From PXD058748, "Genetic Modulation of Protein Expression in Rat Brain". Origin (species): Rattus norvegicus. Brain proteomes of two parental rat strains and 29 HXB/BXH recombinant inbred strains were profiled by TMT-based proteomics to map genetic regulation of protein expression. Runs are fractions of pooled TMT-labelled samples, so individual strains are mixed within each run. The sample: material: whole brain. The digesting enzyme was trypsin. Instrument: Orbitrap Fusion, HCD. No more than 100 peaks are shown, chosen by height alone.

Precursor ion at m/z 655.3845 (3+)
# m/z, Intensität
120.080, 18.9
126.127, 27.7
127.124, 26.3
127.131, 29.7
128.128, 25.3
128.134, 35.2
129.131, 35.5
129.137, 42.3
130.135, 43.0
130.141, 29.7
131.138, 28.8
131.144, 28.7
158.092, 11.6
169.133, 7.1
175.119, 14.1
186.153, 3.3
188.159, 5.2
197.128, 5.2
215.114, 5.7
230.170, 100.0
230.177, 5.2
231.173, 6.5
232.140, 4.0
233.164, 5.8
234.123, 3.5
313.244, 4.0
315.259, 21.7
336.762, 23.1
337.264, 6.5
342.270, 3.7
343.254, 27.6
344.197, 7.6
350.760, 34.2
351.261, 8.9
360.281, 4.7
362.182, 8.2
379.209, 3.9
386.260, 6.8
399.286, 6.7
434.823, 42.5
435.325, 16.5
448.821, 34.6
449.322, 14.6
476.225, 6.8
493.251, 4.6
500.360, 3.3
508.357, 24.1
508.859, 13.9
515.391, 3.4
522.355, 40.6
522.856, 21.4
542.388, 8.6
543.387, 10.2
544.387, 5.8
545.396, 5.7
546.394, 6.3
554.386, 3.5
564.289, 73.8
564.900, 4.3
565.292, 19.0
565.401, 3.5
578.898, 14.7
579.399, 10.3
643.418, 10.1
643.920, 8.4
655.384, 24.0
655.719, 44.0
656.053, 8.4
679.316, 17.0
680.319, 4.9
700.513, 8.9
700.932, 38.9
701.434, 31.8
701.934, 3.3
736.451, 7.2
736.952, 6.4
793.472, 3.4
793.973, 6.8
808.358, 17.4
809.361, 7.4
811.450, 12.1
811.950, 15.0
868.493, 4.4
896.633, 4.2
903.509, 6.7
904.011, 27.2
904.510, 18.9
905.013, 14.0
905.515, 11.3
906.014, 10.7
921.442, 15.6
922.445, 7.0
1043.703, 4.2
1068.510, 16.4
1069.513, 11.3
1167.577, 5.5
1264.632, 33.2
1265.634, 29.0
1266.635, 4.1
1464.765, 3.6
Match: (tmt)-IK(tmt)PVFIEDANFGR - 99%
Modified residues: a TMT 6/10/11-plex tag on the N-terminus and a TMT 6/10/11-plex tag on K2
Explained intensity: 80%
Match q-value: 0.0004
From protein: Voltage-dependent calcium channel subunit alpha-2/delta-1 (Cacna2d1, P54290)
Explained peaks:
230.170 whole tag
564.289 y5
655.719 parent+++ M+1
130.135 reporter
129.137 reporter
522.355 b5++
700.932 b8++
129.131 reporter
128.134 reporter
448.821 b4++
350.760 b2++
1264.632 y11
701.434 b8++ M+1
130.141 reporter
127.131 reporter
1265.634 y11 M+1
131.138 reporter
131.144 reporter
126.127 reporter
343.254 b1
127.124 reporter
128.128 reporter
655.384 parent+++
315.259 a1
522.856 b5++ M+1
565.292 y5 M+1
120.080 imm(F)
808.358 y7
679.316 y6
1068.510 y9
921.442 y8
811.950 y12++ M+1
578.898 b6++
449.322 b4++ M+1
175.119 y1
811.450 y12++
158.092 y1-NH3
1069.513 y9 M+1
579.399 b6++ M+1
643.418 b7++
351.261 b2++ M+1
700.513 b2
643.920 b7++ M+1
656.053 parent+++ M+2
362.182 y3-NH3
344.197 PVF internal
809.361 y7 M+1
736.451 b9++
169.133 PV-CO internal
922.445 y8 M+1
476.225 y4-NH3
399.286 b3++
231.173 whole tag M+1
736.952 b9++ M+1
215.114 y2-NH3
1167.577 y10
197.128 PV internal
680.319 y6 M+1
493.251 y4
896.633 b4
1043.703 b5
1266.635 y11 M+2
232.140 y2
379.209 y3
554.386 K(tmt)PV internal
793.472 b10++
701.934 b8++ M+2